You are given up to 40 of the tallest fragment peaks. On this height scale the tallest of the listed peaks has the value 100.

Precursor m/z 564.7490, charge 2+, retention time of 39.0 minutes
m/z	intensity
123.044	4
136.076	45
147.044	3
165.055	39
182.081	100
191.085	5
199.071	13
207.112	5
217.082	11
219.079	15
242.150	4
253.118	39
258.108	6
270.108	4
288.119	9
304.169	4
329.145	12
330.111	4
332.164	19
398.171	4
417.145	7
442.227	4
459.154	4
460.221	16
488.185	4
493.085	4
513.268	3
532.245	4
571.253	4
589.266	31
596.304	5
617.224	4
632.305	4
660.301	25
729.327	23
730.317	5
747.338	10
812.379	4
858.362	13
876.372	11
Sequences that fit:
1. M(+15.99)ALQEASEAY - almost certain
Formula: C47H73N11O19S
Share of listed intensity explained: 82%
Bonds covered: 8 of 9
From protein: Histone H3.2 (H3C15, Q71DI3)
Location: 91-100
Organism: Homo sapiens
Neutral mass: 1127.483 Da
Fragment ions: Imm-Y (136.076), y1 (182.081), a2 (191.085), internal SE-H2O (199.071), internal SE (217.082), b2 (219.079), internal LQ (242.150), y2 (253.118), internal QE (258.108), internal EAS-H2O (270.108), internal EAS (288.119), a3 (304.169), internal QEA (329.145), b3 (332.164), internal ALQE (442.227), b4 (460.221), b5-H2O (571.253), b5 (589.266), b6-CH4SO (596.304), a6 (632.305), b6 (660.301), b7-H2O (729.327), b7 (747.338), b8-CH4SO (812.379), b8-H2O (858.362), b8 (876.372)

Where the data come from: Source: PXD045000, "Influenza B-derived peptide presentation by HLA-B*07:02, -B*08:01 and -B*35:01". Sample organism: Homo sapiens. Recorded for this sample: strain: C1R.B*35:01; material: B-lymphoblastoid cells; genotype: transfected with HLA-B*35:01; treatment: uninfected; extract: HLA class I peptides immunopurified with W6/32 antibody; fraction: pool 4. Digestion: none; peptides measured without protease treatment. The mass spectrometer was Q Exactive.